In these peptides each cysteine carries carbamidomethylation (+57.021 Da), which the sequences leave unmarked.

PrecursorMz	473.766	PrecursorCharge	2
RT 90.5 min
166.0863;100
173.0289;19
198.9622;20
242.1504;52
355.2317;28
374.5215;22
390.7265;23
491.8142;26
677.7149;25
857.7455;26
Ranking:
  LQLLPESF - low
Neutral mass: 945.517 Da
Fragment matches:
166.0863 y1
242.1504 b2
355.2317 b3

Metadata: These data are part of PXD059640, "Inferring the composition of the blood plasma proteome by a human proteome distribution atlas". This one is from Homo sapiens. Cleavage enzyme: trypsin. Run on Q Exactive, fragmented with HCD.